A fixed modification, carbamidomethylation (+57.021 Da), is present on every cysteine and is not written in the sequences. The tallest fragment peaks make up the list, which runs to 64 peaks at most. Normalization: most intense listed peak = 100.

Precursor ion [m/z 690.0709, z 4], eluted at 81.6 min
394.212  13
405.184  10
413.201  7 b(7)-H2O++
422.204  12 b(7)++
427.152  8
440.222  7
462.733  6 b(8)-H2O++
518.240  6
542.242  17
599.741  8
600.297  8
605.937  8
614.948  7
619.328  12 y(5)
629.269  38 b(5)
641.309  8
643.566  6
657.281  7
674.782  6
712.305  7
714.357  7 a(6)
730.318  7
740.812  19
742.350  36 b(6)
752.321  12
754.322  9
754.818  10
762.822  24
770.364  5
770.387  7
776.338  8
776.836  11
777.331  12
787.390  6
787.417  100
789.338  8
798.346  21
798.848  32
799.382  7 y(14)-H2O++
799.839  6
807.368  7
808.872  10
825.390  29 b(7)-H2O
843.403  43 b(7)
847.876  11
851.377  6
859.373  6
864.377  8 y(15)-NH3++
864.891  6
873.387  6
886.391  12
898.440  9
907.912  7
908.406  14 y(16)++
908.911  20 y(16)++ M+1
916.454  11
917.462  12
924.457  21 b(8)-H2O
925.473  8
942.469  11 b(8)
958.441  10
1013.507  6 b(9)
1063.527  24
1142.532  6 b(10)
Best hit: AYHEQLTVAEITNAVFEP[+15.9949]ANQMVK, carrying a calcium ion in place of two protons (+37.947 Da) at an undetermined site (very low, 20%); or AYHEQLTVAEITNAVFEPANQM[+15.9949]VK with a calcium ion in place of two protons (+37.947 Da); the site is not settled (very low, 15%); or none of these (medium, 65%)
Localization is not certain.
Precursor neutral mass: 2756.254 Da

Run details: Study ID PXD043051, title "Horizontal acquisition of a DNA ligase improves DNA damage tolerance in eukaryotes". Species of origin: Adineta vaga. Sample conditions: material: whole animal soluble protein extract. Peptides were produced with trypsin as the protease. Measured on timsTOF Pro.